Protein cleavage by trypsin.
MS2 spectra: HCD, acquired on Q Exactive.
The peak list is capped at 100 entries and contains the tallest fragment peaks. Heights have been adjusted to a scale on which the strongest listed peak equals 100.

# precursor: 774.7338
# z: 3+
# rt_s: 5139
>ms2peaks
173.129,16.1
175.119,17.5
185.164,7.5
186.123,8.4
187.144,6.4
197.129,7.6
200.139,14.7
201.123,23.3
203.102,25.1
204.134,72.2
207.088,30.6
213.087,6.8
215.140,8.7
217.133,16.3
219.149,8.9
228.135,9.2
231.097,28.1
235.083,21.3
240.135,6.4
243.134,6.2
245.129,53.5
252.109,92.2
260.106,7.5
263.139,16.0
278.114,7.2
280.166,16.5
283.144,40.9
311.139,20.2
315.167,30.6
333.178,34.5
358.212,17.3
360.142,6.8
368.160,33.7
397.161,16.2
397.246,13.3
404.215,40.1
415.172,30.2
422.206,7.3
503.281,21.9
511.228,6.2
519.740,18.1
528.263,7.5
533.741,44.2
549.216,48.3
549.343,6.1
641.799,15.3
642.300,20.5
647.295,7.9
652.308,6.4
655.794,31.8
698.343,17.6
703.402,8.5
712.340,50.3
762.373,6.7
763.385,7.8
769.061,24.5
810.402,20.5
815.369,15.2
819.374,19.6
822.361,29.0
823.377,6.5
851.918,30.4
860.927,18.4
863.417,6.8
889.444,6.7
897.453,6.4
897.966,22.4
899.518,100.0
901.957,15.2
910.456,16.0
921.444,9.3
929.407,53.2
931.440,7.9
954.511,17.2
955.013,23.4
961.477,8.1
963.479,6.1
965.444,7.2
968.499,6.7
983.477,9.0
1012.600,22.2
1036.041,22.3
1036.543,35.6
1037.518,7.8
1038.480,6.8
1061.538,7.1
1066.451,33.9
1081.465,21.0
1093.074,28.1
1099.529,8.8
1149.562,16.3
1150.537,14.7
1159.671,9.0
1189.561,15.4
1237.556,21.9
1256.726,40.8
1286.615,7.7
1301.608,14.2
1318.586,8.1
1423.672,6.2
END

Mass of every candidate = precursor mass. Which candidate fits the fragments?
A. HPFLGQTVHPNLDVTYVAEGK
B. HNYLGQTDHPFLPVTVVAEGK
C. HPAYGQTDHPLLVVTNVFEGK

Answer: B
b and y ions that find a matching peak: 6 for A, 25 for B and 3 for C.

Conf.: high, 99%
Assigned peaks:
| m/z | ion |
|---|---|
| 173.13 | int VT-CO |
| 186.12 | y2-H2O |
| 197.13 | int PV |
| 201.12 | int VT |
| 204.13 | y2 |
| 217.13 | int PF-CO |
| 235.08 | b2-NH3 |
| 245.13 | int PF |
| 252.11 | b2 |
| 278.11 | int NY |
| 315.17 | y3-H2O |
| 333.18 | y3 |
| 358.21 | int PFL |
| 397.16 | b3-H2O |
| 397.25 | int PVTV |
| 404.22 | y4 |
| 415.17 | b3 |
| 503.28 | y5 |
| 511.23 | b4-NH3 |
| 528.26 | b4 |
| 533.74 | b9++ |
| 647.30 | b11-NH3++ |
| 655.79 | b11++ |
| 703.40 | y7 |
| 712.34 | b12++ |
| 769.06 | precursor-NH3+++ |
| 810.40 | b14++ |
| 851.92 | b15-H2O++ |
| 860.93 | b15++ |
| 889.44 | y17-NH3++ |
| 897.97 | y17++ |
| 899.52 | y9 |
| 901.96 | b16-NH3++ |
| 910.46 | b16++ |
| 929.41 | b8 |
| 954.51 | y18++ |
| 955.01 | y18++ iso1 |
| 1012.60 | y10 |
| 1036.04 | y19++ |
| 1036.54 | y19++ iso1 |
| 1038.48 | a9 |
| 1066.45 | b9 |
| 1093.07 | y20++ |
| 1159.67 | y11 |
| 1256.73 | y12 |
| 1423.67 | b12 |